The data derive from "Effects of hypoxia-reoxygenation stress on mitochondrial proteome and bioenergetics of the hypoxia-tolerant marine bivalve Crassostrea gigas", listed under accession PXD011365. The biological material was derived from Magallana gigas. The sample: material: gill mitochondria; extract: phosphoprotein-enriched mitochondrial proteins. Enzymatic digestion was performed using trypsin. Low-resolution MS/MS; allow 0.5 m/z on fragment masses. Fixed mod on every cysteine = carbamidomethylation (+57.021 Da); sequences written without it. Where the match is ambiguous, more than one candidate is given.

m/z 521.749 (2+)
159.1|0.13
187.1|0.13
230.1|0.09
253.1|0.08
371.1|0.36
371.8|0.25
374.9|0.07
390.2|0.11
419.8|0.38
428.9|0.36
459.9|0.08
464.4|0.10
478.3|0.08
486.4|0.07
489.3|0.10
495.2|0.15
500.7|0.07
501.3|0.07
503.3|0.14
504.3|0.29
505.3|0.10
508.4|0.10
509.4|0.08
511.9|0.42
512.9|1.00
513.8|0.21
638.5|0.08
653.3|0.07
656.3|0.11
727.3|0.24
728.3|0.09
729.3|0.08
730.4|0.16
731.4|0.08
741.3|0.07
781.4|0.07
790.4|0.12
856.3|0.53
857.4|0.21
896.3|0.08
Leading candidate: SVEAEHGWK (confident, 99%)
Formula: C46H67N13O15
Calculated mass: 1041.4880 Da
Precursor neutral mass: 1041.483 Da
Fragment matches:
159.1|0.13 "?"
187.1|0.13 "b2"
230.1|0.09 "?"
253.1|0.08 "?"
371.1|0.36 "?"
371.8|0.25 "?"
374.9|0.07 "?"
390.2|0.11 "y3"
419.8|0.38 "y7-H2O²⁺"
428.9|0.36 "y7²⁺"
459.9|0.08 "?"
464.4|0.10 "?"
478.3|0.08 "y8²⁺"
486.4|0.07 "?"
489.3|0.10 "?"
495.2|0.15 "?"
500.7|0.07 "?"
501.3|0.07 "?"
503.3|0.14 "?"
504.3|0.29 "?"
505.3|0.10 "?"
508.4|0.10 "?"
509.4|0.08 "?"
511.9|0.42 "?"
512.9|1.00 "precursor-H2O²⁺"
513.8|0.21 "?"
638.5|0.08 "?"
653.3|0.07 "b6"
656.3|0.11 "y5"
727.3|0.24 "y6"
728.3|0.09 "y6 isotope"
729.3|0.08 "?"
730.4|0.16 "?"
731.4|0.08 "?"
741.3|0.07 "?"
781.4|0.07 "?"
790.4|0.12 "?"
856.3|0.53 "y7"
857.4|0.21 "y7 isotope"
896.3|0.08 "b8"